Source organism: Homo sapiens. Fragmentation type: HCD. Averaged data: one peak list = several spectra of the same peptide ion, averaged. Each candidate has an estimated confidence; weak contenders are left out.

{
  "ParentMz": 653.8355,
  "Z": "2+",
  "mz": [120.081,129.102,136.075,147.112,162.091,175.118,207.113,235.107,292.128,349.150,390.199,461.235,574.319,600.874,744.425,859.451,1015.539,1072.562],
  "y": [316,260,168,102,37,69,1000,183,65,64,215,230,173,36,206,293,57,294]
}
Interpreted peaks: 147.112 y1 +K | 390.199 y4 +GGE | 461.235 y5 +A | 574.319 y6 +L | 744.425 y8 +GL | 859.451 y9 +D | 1015.539 y11 +GV | 1072.562 y12 +G | 235.107 b2 +SF | 292.128 b3 +G | 349.150 b4 +G | 129.102 y1-H2O | 207.113 a2 | 120.081 imm. F
Proposed sequence: SFGGVDGLLAGGEK (confidence 99%)
Chemical formula: C57H91N15O20 | Calculated monoisotopic mass: 1305.6565 Da | Explained intensity: 92% | Bonds covered: 9 of 13 | Protein: Keratin, type I cytoskeletal 17 (KRT17, Q04695) | Position in protein: 72-85 | Order not fixed by the main ion series: S1-F2, G7-L8, G11-E13